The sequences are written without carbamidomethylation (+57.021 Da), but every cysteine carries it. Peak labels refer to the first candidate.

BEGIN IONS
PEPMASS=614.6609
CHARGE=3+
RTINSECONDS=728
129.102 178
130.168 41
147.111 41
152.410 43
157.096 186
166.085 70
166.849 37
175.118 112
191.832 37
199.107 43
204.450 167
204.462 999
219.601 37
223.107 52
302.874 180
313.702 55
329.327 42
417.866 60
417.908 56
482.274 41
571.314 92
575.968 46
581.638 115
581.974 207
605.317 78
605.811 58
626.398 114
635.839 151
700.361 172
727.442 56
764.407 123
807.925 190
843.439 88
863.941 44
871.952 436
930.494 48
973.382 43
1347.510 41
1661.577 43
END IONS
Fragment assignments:
129.102 a2
157.096 b2
175.118 y1
199.107 TP internal
313.702 y5^2
571.314 y9^2
581.638 y15^3
581.974 y15^3 M+1
626.398 y5
635.839 y10^2
700.361 y11^2
727.442 y6
764.407 y12^2
807.925 y13^2
843.439 y14^2
871.952 y15^2
Candidate peptides:
  VGASKEEREETPIQLR | confident, 99%
Elemental formula: C77H132N24O28
Calculated monoisotopic mass: 1840.9643 Da
Precursor mass error: -1.9 ppm
Bond coverage: 10 of 15
Order taken from the database: R8-E10, P12-L15

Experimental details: This sample is of Mus musculus origin. Sample details: genotype: wild type; treatment: anti-DBT antibody pull-down. The digesting enzyme was trypsin. Acquisition details: instrument Q Exactive, fragmentation HCD.